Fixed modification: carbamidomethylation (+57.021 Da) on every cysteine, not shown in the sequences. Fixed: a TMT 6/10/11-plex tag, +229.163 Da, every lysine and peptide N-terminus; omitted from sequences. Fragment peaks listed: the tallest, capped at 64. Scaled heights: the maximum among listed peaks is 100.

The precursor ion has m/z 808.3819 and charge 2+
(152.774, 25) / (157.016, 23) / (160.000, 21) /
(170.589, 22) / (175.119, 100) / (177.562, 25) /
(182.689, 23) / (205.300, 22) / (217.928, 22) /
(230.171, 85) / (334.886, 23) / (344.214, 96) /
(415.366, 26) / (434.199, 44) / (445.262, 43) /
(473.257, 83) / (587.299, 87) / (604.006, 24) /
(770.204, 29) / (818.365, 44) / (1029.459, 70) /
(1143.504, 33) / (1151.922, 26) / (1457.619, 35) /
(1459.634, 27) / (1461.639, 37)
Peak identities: {"175.119": "y1 +R", "434.199": "y4 +GSD", "818.365": "y8", "1029.459": "y10 +PN", "1143.504": "y11 +N", "344.214": "b1 +N", "473.257": "b2 +E", "587.299": "b3 +N", "445.262": "a2", "230.171": "intact tag"}
Candidate sequences:
1. NENPNGPTEGSDR (secure)
Mods: only the fixed ones
Formula: C61[13C]4H103N20[15N]O27
Calculated monoisotopic mass: 1614.7437 Da
Precursor mass error: +3.4 ppm
Share of listed intensity explained: 63%
Backbone bonds with an ion: 6 of 12
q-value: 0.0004
Protein match: Lysophosphatidic acid receptor 1 (Lpar1, P61793)
Species: Mus musculus
Neutral mass: 1614.749 Da

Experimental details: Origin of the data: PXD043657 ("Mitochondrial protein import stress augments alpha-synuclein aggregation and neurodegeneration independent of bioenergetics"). The sample was prepared from Mus musculus. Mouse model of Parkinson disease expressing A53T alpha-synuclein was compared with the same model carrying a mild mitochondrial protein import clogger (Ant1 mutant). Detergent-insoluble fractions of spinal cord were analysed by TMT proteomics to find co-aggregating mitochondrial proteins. The sample: material: spinal cord, Triton X-100 insoluble fraction; extract: 0.5% Triton X-100 insoluble fraction. Digestion enzyme: trypsin. Mass spectrometer: Orbitrap Fusion Lumos.